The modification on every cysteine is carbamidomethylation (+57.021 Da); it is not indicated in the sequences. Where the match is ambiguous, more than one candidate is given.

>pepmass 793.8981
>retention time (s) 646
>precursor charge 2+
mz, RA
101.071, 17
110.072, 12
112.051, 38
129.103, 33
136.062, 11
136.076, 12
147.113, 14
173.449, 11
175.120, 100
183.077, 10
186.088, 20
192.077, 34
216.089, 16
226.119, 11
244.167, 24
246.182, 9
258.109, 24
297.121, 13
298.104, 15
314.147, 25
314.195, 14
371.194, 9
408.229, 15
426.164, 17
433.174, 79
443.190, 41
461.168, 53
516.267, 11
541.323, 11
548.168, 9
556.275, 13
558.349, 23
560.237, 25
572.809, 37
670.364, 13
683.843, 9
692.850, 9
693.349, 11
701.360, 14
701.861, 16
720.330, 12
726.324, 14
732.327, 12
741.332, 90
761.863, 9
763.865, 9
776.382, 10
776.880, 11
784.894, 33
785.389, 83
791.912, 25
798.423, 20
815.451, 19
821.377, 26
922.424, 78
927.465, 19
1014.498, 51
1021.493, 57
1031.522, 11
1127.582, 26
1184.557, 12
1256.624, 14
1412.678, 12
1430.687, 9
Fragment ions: 101.071: Q immonium, 175.120: y1, 186.088: b2, 258.109: int(QE), 297.121: b3-NH3, 314.147: b3, 314.195: y2-NH3, 371.194: int(QEL), 408.229: y6²⁺, 426.164: b4-NH3, 443.190: b4, 516.267: y8²⁺, 541.323: y4-NH3, 556.275: b5, 558.349: y4, 572.809: y9²⁺, 670.364: y5-NH3, 692.850: y11-NH3²⁺, 693.349: y11-NH3²⁺ M+1, 701.360: y11²⁺, 701.861: y11²⁺ M+1, 784.894: p-H2O²⁺, 785.389: p-NH3²⁺, 798.423: y6-NH3, 815.451: y6, 927.465: y7-NH3, 1014.498: y8-NH3, 1031.522: y8, 1127.582: y9-NH3, 1256.624: y10-NH3, 1412.678: b12
Rank 1: ANQELSEQEQVRR
ID confidence: confident
PTMs: none
Calculated monoisotopic mass: 1585.7808 Da
Mass error: +0.5 ppm
Explained intensity: 48%
Backbone bonds with an ion: 7 of 12
Neutral mass: 1585.782 Da
Stretches of unproven order: A1-N2, S6-E7, Q8-E9, Q10-R12

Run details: Experimental condition: organism: mouse cecal microbiota; treatment: 100% U-13C glucose labelling; medium: deoxygenated M9 medium with 0.3 g/L sodium thioglycolate; setting: anaerobic incubation. Proteins were digested with trypsin. The mass spectrometer used was Orbitrap Fusion Lumos, with HCD as the fragmentation method.